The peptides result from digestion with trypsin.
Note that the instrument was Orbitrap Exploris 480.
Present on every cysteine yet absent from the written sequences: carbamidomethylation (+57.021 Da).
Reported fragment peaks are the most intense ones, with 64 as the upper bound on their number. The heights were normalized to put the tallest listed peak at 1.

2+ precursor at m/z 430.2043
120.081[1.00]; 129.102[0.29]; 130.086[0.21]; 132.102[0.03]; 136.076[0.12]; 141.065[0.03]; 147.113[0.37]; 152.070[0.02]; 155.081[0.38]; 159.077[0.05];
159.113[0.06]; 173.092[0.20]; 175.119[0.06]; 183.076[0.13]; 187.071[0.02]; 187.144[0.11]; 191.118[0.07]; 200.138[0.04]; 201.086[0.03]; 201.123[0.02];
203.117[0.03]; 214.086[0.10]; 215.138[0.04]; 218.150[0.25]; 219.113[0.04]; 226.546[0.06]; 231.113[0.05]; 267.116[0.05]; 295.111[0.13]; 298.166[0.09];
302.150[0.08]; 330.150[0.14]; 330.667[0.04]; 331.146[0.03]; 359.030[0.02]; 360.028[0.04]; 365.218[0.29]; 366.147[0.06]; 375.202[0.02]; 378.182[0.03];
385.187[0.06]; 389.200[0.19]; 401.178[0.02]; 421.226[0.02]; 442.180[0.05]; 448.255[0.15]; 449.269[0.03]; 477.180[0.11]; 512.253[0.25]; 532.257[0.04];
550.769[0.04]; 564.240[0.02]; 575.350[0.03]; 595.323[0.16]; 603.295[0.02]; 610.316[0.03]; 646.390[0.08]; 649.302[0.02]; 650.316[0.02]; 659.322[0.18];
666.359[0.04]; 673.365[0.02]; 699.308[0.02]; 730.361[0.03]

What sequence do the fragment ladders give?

The 2+ precursor ion, m/z 430.2043, has neutral mass 858.394 Da.

In the y series, reading runs from the C-terminus and begins at water plus a proton (19.018):
y1 147.113: +128.095 = K
y2 218.150: +71.037 = A
y3 365.218: +147.068 = F
y4 512.253: +147.035 = M(+15.99)
y5 659.322: +147.069 = F
y6 730.361: +71.039 = A
Step from the final y ion to the whole peptide (MH+): 129.04 = E

The peptide in the match is EAFM[Oxidation]FAK, at 858.395 Da by calculation.

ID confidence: 99%
Interpreted peaks: y1 (147.11); y2 (218.15); y3 (365.22); y4 (512.25); y5 (659.32); y6 (730.36); b2 (201.09); y1-18 (129.10); y1-17 (130.09); y2-18 (200.14); y2-17 (201.12); y4-64 (448.26); y5-64 (595.32); y6-64 (666.36); b2-18 (183.08); b4-18 (477.18); b6-64 (649.30); a2 (173.09); AF-28 internal (191.12); AF internal (219.11); FM[Oxidation]-28 internal (267.12); FM[Oxidation] internal (295.11); AFM[Oxidation] internal (366.15); FM[Oxidation]F internal (442.18); immonium F (120.08)